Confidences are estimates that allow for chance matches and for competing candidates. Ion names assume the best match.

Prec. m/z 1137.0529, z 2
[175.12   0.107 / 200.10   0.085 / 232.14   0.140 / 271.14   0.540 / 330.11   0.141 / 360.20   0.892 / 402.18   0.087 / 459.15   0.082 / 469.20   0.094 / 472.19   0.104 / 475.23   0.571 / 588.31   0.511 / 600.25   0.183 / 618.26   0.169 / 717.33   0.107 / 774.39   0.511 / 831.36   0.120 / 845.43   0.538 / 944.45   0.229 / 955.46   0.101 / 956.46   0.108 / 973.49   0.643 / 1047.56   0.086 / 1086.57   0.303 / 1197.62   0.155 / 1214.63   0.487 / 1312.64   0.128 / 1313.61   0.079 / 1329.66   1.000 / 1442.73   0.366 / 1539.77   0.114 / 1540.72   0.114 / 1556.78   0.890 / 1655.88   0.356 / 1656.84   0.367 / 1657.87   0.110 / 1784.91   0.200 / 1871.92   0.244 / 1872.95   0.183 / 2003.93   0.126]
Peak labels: 175.12 (y1), 232.14 (y2), 360.20 (y3), 475.23 (y4), 588.31 (y5), 774.39 (y6), 845.43 (y7), 973.49 (y8), 1086.57 (y9), 1214.63 (y10), 1329.66 (y11), 1442.73 (y12), 1556.78 (y13), 1655.88 (y14), 1784.91 (y15), 1871.92 (y16), 271.14 (b3), 402.18 (b4), 618.26 (b6), 717.33 (b7), 831.36 (b8), 944.45 (b9), 955.46 (y8-18), 956.46 (y8-17), 1197.62 (y10-17), 1312.64 (y11-17), 1539.77 (y13-17), 472.19 (b5-17), 600.25 (b6-18), 200.10 (int AQ)
Best hit: AAQMSEVNIDQIQAWIDQGR - 99%
Chemical formula: C96H153N29O33S | Cleavages seen: 17 of 19 | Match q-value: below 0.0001 | Taxon: Gibberella zeae

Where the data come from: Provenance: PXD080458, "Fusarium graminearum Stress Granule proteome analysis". Source organism: Fusarium graminearum. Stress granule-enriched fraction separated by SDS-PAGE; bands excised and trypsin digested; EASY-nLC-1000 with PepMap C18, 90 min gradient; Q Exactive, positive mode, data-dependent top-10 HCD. Experimental condition: extract: stress granule-enriched fraction. Cleavage enzyme: trypsin. Instrument for these spectra: Q Exactive.